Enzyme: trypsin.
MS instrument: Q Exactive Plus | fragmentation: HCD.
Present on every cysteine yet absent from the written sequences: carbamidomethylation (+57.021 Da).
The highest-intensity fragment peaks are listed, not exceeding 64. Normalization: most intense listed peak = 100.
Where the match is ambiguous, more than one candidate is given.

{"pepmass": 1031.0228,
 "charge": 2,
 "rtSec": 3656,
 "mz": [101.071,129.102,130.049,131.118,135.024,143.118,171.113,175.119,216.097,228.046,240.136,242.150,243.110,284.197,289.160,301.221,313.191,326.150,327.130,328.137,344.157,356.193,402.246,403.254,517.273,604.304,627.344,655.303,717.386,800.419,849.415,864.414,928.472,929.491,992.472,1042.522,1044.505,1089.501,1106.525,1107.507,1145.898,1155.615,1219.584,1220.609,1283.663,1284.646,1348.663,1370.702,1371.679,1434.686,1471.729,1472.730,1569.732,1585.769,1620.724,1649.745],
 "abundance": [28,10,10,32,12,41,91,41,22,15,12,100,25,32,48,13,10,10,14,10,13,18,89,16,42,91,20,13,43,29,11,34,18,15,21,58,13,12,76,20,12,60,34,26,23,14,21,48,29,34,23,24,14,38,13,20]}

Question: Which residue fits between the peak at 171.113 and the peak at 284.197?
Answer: The interval measures 113.084 and matches leucine or isoleucine (L/I), residue mass 113.084.

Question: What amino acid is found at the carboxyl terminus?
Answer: R, that is, arginine.

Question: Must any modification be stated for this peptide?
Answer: Yes, the following: oxidation on M12.

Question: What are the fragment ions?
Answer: 242.15: internal-LQ, 171.11: b2+, 604.30: y5+, 402.25: y3+, 1106.53: y9+, 1155.62: y10-CH4SO+, 1042.52: y9-CH4SO+, 1370.70: y12-CH4SO+, 289.16: y2+, 717.39: y6+, 517.27: y4+, 175.12: y1+, 143.12: a2+, 864.41: y7+, 1434.69: y12+, 284.20: b3+, 800.42: y7-CH4SO+, 101.07: imm Q, 243.11: internal-QN, 1283.66: y11-CH4SO+, 216.10: internal-NT, 992.47: y8+, 627.34: b6+, 356.19: internal-LQN, 344.16: internal-QNT, 1089.50: y9-NH3+

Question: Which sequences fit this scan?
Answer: AVLQNTSQINQM(+15.99)LSDLNR
Match confidence: near certain

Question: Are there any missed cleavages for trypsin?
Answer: None.

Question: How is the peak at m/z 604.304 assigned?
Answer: At m/z 604.304 the ion is y5+, which denotes the last 5 residues (SDLNR), charge 1+.